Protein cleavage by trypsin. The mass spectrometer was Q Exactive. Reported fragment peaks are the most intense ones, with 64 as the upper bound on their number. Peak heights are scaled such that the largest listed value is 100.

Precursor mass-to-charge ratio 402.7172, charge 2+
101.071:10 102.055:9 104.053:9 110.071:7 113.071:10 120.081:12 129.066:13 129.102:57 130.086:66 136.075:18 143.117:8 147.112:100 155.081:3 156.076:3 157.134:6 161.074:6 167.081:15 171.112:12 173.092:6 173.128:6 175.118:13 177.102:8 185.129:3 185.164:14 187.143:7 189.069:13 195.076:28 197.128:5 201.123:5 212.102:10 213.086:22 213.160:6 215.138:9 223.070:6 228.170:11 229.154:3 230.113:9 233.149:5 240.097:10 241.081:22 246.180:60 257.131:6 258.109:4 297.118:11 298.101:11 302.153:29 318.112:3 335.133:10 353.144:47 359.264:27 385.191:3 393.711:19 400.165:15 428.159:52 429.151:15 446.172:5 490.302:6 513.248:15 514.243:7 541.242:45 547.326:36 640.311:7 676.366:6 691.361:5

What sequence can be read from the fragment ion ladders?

For the precursor at m/z 402.7172 in charge state 2+, the neutral mass is 803.420 Da.

From the C-terminus, the y series, with water plus one proton (19.018) as its origin:
y1 147.112: +128.094 = K
y2 246.180: +99.068 = V
y3 359.264: +113.084 = L/I
y4 490.302: +131.038 = M
y5 547.326: +57.024 = G
y6 676.366: +129.040 = E
From the last y ion up to MH+: 128.06 = Q

Stepping through the b ions from the N-terminus, beginning from a proton (1.007):
b2 258.109: +257.102 = a gap consistent with A + W, or C(+57.02) + P, or E + Q
b4 446.172: +188.063 = a gap consistent with G + M, or S + T
End of the b ladder to MH+ - H2O: 340.24 = unidentified residues

The sequence assigned to this spectrum is QEGMIVK, and its computed mass is 803.421 Da. The masses do not tell L from I, so that choice is not read from the ladders.

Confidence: near certain, 99%
Fragment matches: a1 101.07, imm E 102.06, imm M 104.05, y1-H2O 129.10, y1-NH3 130.09, y1 147.11, internal-GM-CO 161.07, internal-IV-CO 185.16, internal-GM 189.07, internal-IV 213.16, y2-H2O 228.17, y2-NH3 229.15, a2 230.11, b2-H2O 240.10, b2-NH3 241.08, y2 246.18, b2 258.11, b3-H2O 297.12, b3-NH3 298.10, internal-GMI 302.15, internal-EGM 318.11, y3 359.26, prec-H2O++ 393.71, b4-H2O 428.16, b4 446.17, y4 490.30, b5-H2O 541.24, y5 547.33, b6-H2O 640.31, y6 676.37